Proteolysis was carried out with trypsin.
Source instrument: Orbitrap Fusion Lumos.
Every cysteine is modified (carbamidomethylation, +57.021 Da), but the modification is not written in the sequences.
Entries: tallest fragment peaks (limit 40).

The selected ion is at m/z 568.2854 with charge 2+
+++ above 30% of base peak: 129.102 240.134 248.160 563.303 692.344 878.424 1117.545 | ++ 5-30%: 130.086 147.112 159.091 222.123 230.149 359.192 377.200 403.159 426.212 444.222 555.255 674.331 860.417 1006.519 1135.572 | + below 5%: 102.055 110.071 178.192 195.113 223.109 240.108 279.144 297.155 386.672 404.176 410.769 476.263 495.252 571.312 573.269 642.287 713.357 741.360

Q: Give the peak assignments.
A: {"147.112": "y1 +K", "248.160": "y2 +T", "377.200": "y3 +E", "563.303": "y5 +SV", "692.344": "y6 +E", "878.424": "y7 +W", "1006.519": "y8 +K", "444.222": "b3 +EKW", "573.269": "b4 +E", "129.102": "y1-H2O", "130.086": "y1-NH3", "359.192": "y3-H2O", "674.331": "y6-H2O", "860.417": "y7-H2O", "495.252": "y8-NH3 2+", "240.134": "b2-H2O", "426.212": "b3-H2O", "555.255": "b4-H2O", "642.287": "b5-H2O", "741.360": "b6-H2O", "102.055": "a1", "230.149": "a2", "403.159": "int. WES", "159.091": "imm W"}

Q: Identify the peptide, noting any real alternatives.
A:
#1 EKWESVETK: 99%

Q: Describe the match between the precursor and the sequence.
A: The mass error is +0.5 ppm, as the calculated m/z is 568.2851.

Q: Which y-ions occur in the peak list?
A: y1, y2, y3, y5, y6, y7 and y8.

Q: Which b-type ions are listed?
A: b3 and b4.

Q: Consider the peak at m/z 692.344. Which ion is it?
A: Identity of m/z 692.344: y6 - the last 6 residues (ESVETK), charge 1+.